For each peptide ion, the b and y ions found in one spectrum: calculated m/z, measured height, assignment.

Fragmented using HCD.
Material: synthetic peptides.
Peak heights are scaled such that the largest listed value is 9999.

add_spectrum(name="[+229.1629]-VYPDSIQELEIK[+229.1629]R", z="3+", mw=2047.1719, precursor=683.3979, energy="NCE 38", peaks=[(175.119,5097,"y1"),(266.692,300,"y2²⁺"),(323.234,2800,"y3²⁺"),(329.239,9999,"b1"),(387.755,400,"y4²⁺"),(444.297,4399,"y5²⁺"),(492.302,5898,"b2"),(508.819,500,"y6²⁺"),(532.377,400,"y2"),(572.848,900,"y7²⁺"),(629.390,400,"y8²⁺"),(645.461,700,"y3"),(672.906,5497,"y9²⁺"),(704.382,3200,"b4"),(730.420,600,"y10²⁺"),(778.946,5297,"y11²⁺"),(791.414,2600,"b5"),(860.478,3701,"y12²⁺"),(887.588,600,"y5"),(904.498,1200,"b6"),(937.537,900,"b12²⁺"),(1016.630,700,"y6"),(1032.556,400,"b7"),(1144.689,700,"y7"),(1161.599,500,"b8"),(1257.773,200,"y8"),(1344.805,200,"y9"),(1403.726,200,"b10"),(1556.885,200,"y11")])

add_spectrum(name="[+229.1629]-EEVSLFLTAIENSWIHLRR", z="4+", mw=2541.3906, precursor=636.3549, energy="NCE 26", peaks=[(175.119,1400,"y1"),(488.255,600,"b2"),(541.304,800,"y8²⁺"),(587.324,800,"b3"),(605.826,1600,"y9²⁺"),(662.368,3798,"y10²⁺"),(674.356,2800,"b4"),(697.886,4799,"y11²⁺"),(748.410,9999,"y12²⁺"),(787.440,5800,"b5"),(804.952,4299,"y13²⁺"),(878.486,2400,"y14²⁺"),(934.508,3701,"b6"),(935.028,200,"y15²⁺"),(978.544,100,"y16²⁺"),(1047.592,400,"b7")])

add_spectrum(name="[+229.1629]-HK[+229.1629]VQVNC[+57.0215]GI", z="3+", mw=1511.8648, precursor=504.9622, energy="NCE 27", peaks=[(132.102,2099,"y1"),(189.123,1800,"y2"),(349.154,2199,"y3"),(412.281,1500,"b3²⁺"),(476.311,4099,"b4²⁺"),(525.845,6298,"b5²⁺"),(582.866,9999,"b6²⁺"),(662.882,6201,"b7²⁺"),(691.392,7900,"b8²⁺")])

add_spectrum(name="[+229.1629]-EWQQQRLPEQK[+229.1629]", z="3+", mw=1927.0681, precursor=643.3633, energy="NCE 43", peaks=[(359.213,9999,"b1"),(365.718,1200,"y4²⁺"),(376.276,4799,"y1"),(504.334,5000,"y2"),(543.288,3200,"b6²⁺"),(545.292,6201,"b2"),(564.340,500,"y7²⁺"),(628.370,600,"y8²⁺"),(633.377,2600,"y3"),(673.351,6298,"b3"),(692.399,700,"y9²⁺"),(712.878,900,"b9²⁺"),(730.430,9901,"y4"),(776.907,500,"b10²⁺"),(785.439,1800,"y10²⁺"),(801.409,3501,"b4"),(843.514,1899,"y5"),(929.468,1700,"b5"),(1085.569,300,"b6")])

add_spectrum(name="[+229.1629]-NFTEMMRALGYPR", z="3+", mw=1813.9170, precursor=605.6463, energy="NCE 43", peaks=[(175.119,9999,"y1"),(272.172,3950,"y2"),(344.213,4443,"b1"),(416.743,370,"y7²⁺"),(435.235,987,"y3"),(482.263,617,"y8²⁺"),(491.282,3332,"b2"),(492.257,5556,"y4"),(547.784,3086,"y9²⁺"),(570.281,2098,"b7²⁺"),(592.329,3086,"b3"),(605.341,5429,"y5"),(612.305,617,"y10²⁺"),(662.341,1235,"b9²⁺"),(662.829,1111,"y11²⁺"),(676.378,5678,"y6"),(690.852,3703,"b10²⁺"),(721.372,7284,"b4"),(736.363,1111,"y12²⁺"),(772.384,864,"b11²⁺"),(820.910,741,"b12²⁺"),(852.412,3210,"b5"),(983.453,864,"b6")])

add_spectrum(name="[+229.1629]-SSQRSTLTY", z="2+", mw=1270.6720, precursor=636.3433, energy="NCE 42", peaks=[(182.081,6630,"y1"),(283.129,5844,"y2"),(317.202,4270,"b1"),(344.701,5507,"b4²⁺"),(370.701,3259,"y6²⁺"),(388.217,1236,"b5²⁺"),(404.234,7304,"b2"),(438.740,3596,"b6²⁺"),(495.283,2697,"b7²⁺"),(532.293,9999,"b3"),(545.806,3596,"b8²⁺"),(688.394,449,"b4"),(740.394,4943,"y6"),(775.426,337,"b5"),(868.452,899,"y7"),(876.474,1124,"b6"),(955.484,2472,"y8"),(989.558,337,"b7")])

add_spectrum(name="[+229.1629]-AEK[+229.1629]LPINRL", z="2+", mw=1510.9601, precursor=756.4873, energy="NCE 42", peaks=[(288.203,1999,"y2"),(301.207,5800,"b1"),(402.246,4299,"y3"),(430.250,6401,"b2"),(450.800,9398,"b4²⁺"),(515.330,400,"y4"),(541.866,6899,"y7²⁺"),(555.868,3501,"b6²⁺"),(606.387,800,"y8²⁺"),(612.383,9999,"y5"),(612.889,4099,"b7²⁺"),(690.940,2400,"b8²⁺"),(725.467,3300,"y6"),(787.508,5898,"b3"),(900.592,3999,"b4"),(997.645,600,"b5"),(1082.725,2400,"y7"),(1110.729,600,"b6"),(1211.767,1400,"y8")])

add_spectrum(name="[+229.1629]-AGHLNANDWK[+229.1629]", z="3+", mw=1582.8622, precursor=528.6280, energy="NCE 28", peaks=[(248.147,1899,"b3²⁺"),(281.681,100,"y2²⁺"),(304.690,1899,"b4²⁺"),(339.195,300,"y3²⁺"),(358.229,400,"b2"),(361.711,9999,"b5²⁺"),(376.276,4299,"y1"),(396.216,200,"y4²⁺"),(397.230,5698,"b6²⁺"),(431.735,700,"y5²⁺"),(454.251,3000,"b7²⁺"),(488.756,300,"y6²⁺"),(495.288,4699,"b3"),(511.764,6801,"b8²⁺"),(545.298,300,"y7²⁺"),(562.355,5200,"y2"),(604.804,300,"b9²⁺"),(608.372,1300,"b4"),(677.382,2400,"y3"),(722.415,300,"b5"),(791.425,2099,"y4"),(793.452,300,"b6"),(862.462,1300,"y5"),(976.505,500,"y6"),(1022.522,100,"b8")])

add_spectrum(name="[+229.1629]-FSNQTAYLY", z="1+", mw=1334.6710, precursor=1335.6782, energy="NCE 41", peaks=[(377.239,9599,"b1"),(464.271,6899,"b2"),(578.314,9701,"b3"),(706.372,9999,"b4"),(807.420,6601,"b5"),(878.457,2500,"b6"),(1041.520,400,"b7")])

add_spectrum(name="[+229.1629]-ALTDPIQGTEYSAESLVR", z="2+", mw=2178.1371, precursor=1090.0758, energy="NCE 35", peaks=[(175.119,1899,"y1"),(301.207,3100,"b1"),(414.291,2099,"b2"),(474.303,1200,"y4"),(515.339,1400,"b3"),(630.366,9599,"b4"),(727.419,600,"b5"),(761.415,400,"y7"),(840.503,1000,"b6"),(924.479,1300,"y8"),(968.561,600,"b7"),(1053.521,400,"y9"),(1126.631,300,"b9"),(1211.590,1899,"y11"),(1255.673,400,"b10"),(1339.649,1000,"y12"),(1452.733,400,"y13"),(1505.769,400,"b12"),(1549.786,9999,"y14"),(1664.813,600,"y15"),(1765.860,900,"y16"),(1878.944,400,"y17")])

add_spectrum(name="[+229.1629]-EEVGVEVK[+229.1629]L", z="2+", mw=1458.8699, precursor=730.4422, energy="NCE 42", peaks=[(359.213,6201,"b1"),(488.255,9999,"b2"),(489.360,4399,"y2"),(587.324,3501,"b3"),(588.428,2700,"y3"),(644.345,6000,"b4"),(664.895,800,"b8²⁺"),(717.471,2300,"y4"),(743.414,3798,"b5"),(816.539,700,"y5"),(872.456,5400,"b6"),(873.561,1700,"y6"),(971.525,1800,"b7"),(972.629,800,"y7"),(1101.672,700,"y8")])

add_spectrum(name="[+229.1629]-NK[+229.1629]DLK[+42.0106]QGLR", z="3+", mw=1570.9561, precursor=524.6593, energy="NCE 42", peaks=[(175.119,7402,"y1"),(288.203,400,"y2"),(344.213,1200,"b1"),(345.224,1300,"y3"),(351.239,500,"b2²⁺"),(408.753,9999,"b3²⁺"),(465.295,2099,"b4²⁺"),(473.283,1300,"y4"),(550.347,3701,"b5²⁺"),(614.377,1899,"b6²⁺"),(614.882,1999,"y8²⁺"),(642.887,2700,"b7²⁺"),(643.389,2800,"y5"),(756.473,4099,"y6"),(816.498,300,"b3"),(871.500,800,"y7"),(929.582,300,"b4")])

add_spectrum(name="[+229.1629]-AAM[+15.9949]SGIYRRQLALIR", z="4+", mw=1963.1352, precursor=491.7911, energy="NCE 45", peaks=[(175.119,9999,"y1"),(288.203,1500,"y2"),(301.207,5600,"b1"),(372.244,8700,"b2"),(396.916,300,"y9³⁺"),(401.287,2099,"y3"),(435.288,800,"y7²⁺"),(453.617,2500,"y11³⁺"),(472.324,3401,"y4"),(482.628,1000,"y12³⁺"),(498.280,200,"b11³⁺"),(519.280,400,"b3"),(555.319,200,"y14³⁺"),(585.408,1500,"y5"),(663.333,100,"b5"),(679.923,200,"y11²⁺"),(713.467,1300,"y6"),(723.439,200,"y12²⁺")])

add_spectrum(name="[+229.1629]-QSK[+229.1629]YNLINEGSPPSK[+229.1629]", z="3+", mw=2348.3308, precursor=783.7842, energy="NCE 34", peaks=[(280.684,1500,"y3²⁺"),(329.210,4799,"y4²⁺"),(358.229,900,"b1"),(376.276,1800,"y1"),(401.763,600,"b3²⁺"),(445.261,100,"b2"),(463.308,1100,"y2"),(483.295,600,"b4²⁺"),(540.316,6801,"b5²⁺"),(560.361,4899,"y3"),(596.858,7699,"b6²⁺"),(653.400,4199,"b7²⁺"),(657.413,9999,"y4"),(710.422,3401,"b8²⁺"),(744.445,1200,"y5"),(774.417,100,"y12²⁺"),(774.943,2500,"b9²⁺"),(801.467,2199,"y6"),(803.454,2400,"b10²⁺"),(846.970,2300,"b11²⁺"),(930.509,600,"y7"),(965.582,200,"b4"),(996.562,200,"y14²⁺"),(1044.552,1200,"y8"),(1079.625,600,"b5"),(1157.636,300,"y9"),(1192.709,400,"b6"),(1305.793,200,"b7")])